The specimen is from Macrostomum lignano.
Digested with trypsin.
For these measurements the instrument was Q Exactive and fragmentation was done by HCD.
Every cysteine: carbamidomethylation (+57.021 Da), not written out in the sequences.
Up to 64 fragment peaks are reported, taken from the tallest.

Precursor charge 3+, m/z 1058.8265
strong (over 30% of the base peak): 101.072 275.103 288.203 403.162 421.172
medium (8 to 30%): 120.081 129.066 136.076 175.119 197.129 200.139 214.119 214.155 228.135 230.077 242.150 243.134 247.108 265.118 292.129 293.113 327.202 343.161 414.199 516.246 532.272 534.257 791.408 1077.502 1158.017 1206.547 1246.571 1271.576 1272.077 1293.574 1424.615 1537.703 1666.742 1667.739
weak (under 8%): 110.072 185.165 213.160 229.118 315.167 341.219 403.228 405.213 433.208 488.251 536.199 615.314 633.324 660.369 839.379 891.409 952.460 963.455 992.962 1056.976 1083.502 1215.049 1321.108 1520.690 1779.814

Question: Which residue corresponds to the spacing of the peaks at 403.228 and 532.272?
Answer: The peaks are 129.044 apart, matching glutamate (E) with residue mass 129.043.

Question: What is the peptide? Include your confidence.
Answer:
1. EYQLVNISDEGFLELMSENGDMKEDIR - 99%

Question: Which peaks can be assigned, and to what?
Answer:
ion	m/z
Imm-Q	101.072
Imm-F	120.081
Imm-Y	136.076
y1	175.119
int(LV-CO)	185.165
int(NI-CO)	200.139
int(LV)	213.160
int(VN)	214.119
int(QL-CO)	214.155
int(NI)	228.135
int(DI)	229.118
int(QL)	242.150
int(LE)	243.134
a2	265.118
b2-H2O	275.103
y2	288.203
int(YQ)	292.129
b2	293.113
int(NIS)	315.167
int(LVN)	327.202
int(QLV)	341.219
b3-H2O	403.162
y3	403.228
int(YQL)	405.213
b3	421.172
b4-H2O	516.246
y4	532.272
b4	534.257
b5-H2O	615.314
b5	633.324
y5	660.369
y6	791.408
y8	963.455
y18++	1056.976
y9	1077.502
y20++	1158.017
y10	1206.547
y22++	1271.576
y22++ isotope	1272.077
y11	1293.574
y23++	1321.108
y12	1424.615
y13	1537.703
y14	1666.742
y14 isotope	1667.739
y15	1779.814

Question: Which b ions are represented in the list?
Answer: b2, b3, b4 and b5.

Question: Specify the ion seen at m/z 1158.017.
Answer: That's y20++ at m/z 1158.017, in other words the last 20 residues (SDEGFLELMSENGDMKEDIR), charge 2+.

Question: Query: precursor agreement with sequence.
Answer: The calculated m/z is 1058.8250, so the error is +1.4 ppm.

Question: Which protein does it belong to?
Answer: Eukaryotic translation initiation factor 5A (A0A1I8HX51), residues 92 to 118.